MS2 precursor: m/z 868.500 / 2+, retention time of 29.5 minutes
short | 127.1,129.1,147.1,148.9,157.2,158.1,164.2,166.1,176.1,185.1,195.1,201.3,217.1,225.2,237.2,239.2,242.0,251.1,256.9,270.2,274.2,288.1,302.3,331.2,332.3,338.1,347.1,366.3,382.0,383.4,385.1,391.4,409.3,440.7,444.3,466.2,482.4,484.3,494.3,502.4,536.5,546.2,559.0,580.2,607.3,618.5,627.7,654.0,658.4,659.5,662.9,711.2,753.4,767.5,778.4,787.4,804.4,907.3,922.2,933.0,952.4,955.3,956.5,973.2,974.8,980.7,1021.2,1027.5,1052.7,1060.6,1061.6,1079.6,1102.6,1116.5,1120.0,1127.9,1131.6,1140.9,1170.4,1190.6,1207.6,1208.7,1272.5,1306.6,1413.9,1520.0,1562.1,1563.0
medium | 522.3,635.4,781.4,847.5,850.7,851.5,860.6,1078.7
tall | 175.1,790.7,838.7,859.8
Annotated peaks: 129.1 = a(1); 175.1 = y(1); 482.4 = b(4); 627.7 = y(11)++; 654.0 = b(12)++; 658.4 = y(5); 659.5 = y(5) iso1; 781.4 = b(14)++ or y(14)-H2O++; 790.7 = y(14)++; 859.8 = prec-H2O++; 1061.6 = b(10)-NH3; 1078.7 = b(10); 1079.6 = b(10) iso1; 1207.6 = b(11); 1208.7 = b(11) iso1
Peptide call: RLIVHSSVADEVVRR [0.99]
Modifications: none
Chemical formula: C74H130N26O22
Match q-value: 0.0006
Source protein: aldehyde dehydrogenase (NAD(+)) (pcd, I7G4T8)
Residues: 321-335
Species: Mycolicibacterium smegmatis
Measured neutral mass: 1734.985 Da
Residues the ladder does not order: L2-V4, H5-D10, V13-R14

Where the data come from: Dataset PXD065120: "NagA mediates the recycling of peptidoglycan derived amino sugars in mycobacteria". Source organism: Mycolicibacterium smegmatis. Protease for the digest: trypsin. Data acquired on Orbitrap Fusion. Low-resolution MS/MS; allow 0.5 m/z on fragment masses.